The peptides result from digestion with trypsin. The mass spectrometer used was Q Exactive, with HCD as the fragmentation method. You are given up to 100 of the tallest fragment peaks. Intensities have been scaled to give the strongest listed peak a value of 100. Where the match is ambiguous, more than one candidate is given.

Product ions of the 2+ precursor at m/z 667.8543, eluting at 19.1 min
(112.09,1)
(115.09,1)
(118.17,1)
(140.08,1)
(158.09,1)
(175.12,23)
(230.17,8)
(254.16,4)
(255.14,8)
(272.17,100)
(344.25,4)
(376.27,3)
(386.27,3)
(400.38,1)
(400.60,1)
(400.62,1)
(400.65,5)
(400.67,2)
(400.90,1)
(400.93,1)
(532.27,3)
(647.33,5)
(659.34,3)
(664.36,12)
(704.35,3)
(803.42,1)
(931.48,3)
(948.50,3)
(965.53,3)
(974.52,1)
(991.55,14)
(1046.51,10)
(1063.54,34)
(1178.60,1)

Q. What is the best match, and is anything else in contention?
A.
1. (+229.16)-RYDGVQDPR | 0.98

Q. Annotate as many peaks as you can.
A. 272.17 is y(2) | 1063.54 is b(7) | 175.12 is y(1) | 664.36 is b(3) | 1046.51 is b(7)-NH3 | 255.14 is y(2)-NH3 | 230.17 is cleaved tag | 647.33 is b(3)-NH3 | 254.16 is y(2)-H2O | 386.27 is b(1) | 532.27 is b(7)++ | 704.35 is b(4)-NH3 | 948.50 is b(6) | 659.34 is precursor-NH3++ | 931.48 is b(6)-NH3 | 803.42 is b(5)-NH3 | 158.09 is y(1)-NH3 | 112.09 is imm(R-NH3)

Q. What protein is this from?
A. Membrane-associated progesterone receptor component 1 (Pgrmc1, P70580), residues 80 to 88 (shared; other genes: 1).

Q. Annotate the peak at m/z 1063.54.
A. m/z 1063.54: b(7), the first 7 residues (RYDGVQD), charge 1+.

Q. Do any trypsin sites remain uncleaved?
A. The count is 1, after R1.

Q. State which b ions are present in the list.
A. b1, b3, b6 and b7.